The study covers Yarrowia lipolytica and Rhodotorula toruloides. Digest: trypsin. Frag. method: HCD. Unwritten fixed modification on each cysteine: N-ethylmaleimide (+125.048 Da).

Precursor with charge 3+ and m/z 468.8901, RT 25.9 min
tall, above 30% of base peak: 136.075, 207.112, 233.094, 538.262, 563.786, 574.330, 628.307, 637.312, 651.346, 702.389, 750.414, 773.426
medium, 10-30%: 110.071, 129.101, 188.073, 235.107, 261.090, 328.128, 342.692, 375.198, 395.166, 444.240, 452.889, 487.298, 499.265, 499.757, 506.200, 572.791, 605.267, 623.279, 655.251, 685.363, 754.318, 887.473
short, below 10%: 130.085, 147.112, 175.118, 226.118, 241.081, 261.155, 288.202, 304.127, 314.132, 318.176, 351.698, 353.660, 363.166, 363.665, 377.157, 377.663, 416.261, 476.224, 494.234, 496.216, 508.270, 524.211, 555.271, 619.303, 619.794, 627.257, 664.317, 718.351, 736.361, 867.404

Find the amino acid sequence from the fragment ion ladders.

The uncharged mass of the precursor at m/z 468.8901 (3+) is 1403.648 Da.

Beginning at water plus a proton (19.018), read the y ions from the C-terminus:
y1 147.112: +128.094 = K
y2 261.155: +114.043 = N
y3 318.176: +57.021 = G
y4 375.198: +57.022 = G
y5 538.262: +163.064 = Y
y6 651.346: +113.084 = L/I
y7 750.414: +99.068 = V
y8 887.473: +137.059 = H
From the last y ion up to MH+: 517.18 = an unread stretch

We read the b series from the N-terminus, starting from a proton (1.007):
b2 261.090: +260.083 = maybe E + M; order not shown
b ion 655.251: +394.161 = an unread stretch
b ion 754.318: +99.067 = V
b ion 867.404: +113.086 = L/I

b 261.090 plus y 887.473 differs from the neutral mass plus two protons by 257.10 = maybe A + W, or E + Q; order not shown

Partial sequence: (260.083 Da)(257.10 Da)HVLYGGNK. Each L may be isoleucine.

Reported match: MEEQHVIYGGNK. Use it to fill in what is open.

Gap 260.083 -> ME (260.083)
Gap 257.10 -> EQ (257.101)
Its calculated mass is 1403.650 Da, and the precursor gives 1403.648.

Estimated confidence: confident, 99%
Interpreted peaks: [(110.07, "imm(H)"), (129.10, "y1-H2O"), (130.09, "y1-NH3"), (136.08, "imm(Y)"), (147.11, "y1"), (233.09, "a2"), (261.09, "b2"), (261.16, "y2"), (318.18, "y3"), (328.13, "b5++"), (375.20, "y4"), (377.16, "EQH-H2O internal"), (377.66, "b6++"), (395.17, "EQH internal"), (444.24, "y8++"), (494.23, "EQHV internal"), (499.76, "y9-NH3++"), (508.27, "y9++"), (524.21, "EEQH internal"), (538.26, "y5"), (563.79, "y10-H2O++"), (572.79, "y10++"), (627.26, "a5"), (628.31, "y11-H2O++"), (637.31, "y11++"), (651.35, "y6"), (655.25, "b5"), (750.41, "y7"), (754.32, "b6"), (867.40, "b7"), (887.47, "y8")]